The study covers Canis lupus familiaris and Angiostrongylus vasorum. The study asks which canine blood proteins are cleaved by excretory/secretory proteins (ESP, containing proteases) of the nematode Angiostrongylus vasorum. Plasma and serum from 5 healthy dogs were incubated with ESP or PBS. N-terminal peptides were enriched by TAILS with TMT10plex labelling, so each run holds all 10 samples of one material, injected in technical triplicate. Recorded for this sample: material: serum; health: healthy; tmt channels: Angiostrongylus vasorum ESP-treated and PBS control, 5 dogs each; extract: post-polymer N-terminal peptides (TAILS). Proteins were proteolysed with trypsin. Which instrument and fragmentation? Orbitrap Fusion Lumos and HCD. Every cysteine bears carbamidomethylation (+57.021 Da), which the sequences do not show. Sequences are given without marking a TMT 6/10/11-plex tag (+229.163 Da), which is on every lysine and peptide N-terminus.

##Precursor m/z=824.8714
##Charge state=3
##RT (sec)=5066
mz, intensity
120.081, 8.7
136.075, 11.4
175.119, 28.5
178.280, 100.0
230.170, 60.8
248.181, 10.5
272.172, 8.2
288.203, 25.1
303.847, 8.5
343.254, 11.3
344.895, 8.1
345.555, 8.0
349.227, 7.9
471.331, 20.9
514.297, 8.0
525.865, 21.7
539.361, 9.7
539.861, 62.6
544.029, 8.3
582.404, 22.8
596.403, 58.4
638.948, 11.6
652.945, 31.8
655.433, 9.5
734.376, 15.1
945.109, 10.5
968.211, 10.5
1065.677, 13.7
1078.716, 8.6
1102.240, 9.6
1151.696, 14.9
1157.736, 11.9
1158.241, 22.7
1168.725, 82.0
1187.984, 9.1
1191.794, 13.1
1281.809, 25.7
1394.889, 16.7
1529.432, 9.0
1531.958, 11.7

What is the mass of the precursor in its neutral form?
First m/z − 1.00728, then × 3: 2471.592 Da.

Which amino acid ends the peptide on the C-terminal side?
R, that is, arginine.

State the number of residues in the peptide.
Its length is 15 residues.

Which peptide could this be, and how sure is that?
1) LQIKHLLPVTKPEIR: 0.99

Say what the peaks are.
y8 at 1168.725; b5++ at 539.861; cleaved tag at 230.170; b6++ at 596.403; b7++ at 652.945; y1 at 175.119; y9 at 1281.809; y2 at 288.203; b4++ at 471.331; y10 at 1394.889; y8-NH3 at 1151.696; y14++ at 1065.677; b6 at 1191.794; y11 at 1531.958; b1 at 343.254; y12++ at 945.109; internal PVTK at 655.433; b5 at 1078.716; y4 at 514.297

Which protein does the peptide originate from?
Complement C5 (C5, A0A8I3NVC1, Canis lupus), residues 751 to 765 (other genes whose proteins hold it: 1).

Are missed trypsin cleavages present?
1; cleavage was missed after K4.

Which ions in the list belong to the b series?
b1, b4, b5, b6 and b7.

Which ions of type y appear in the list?
y1, y2, y4, y8, y9, y10, y11, y12 and y14.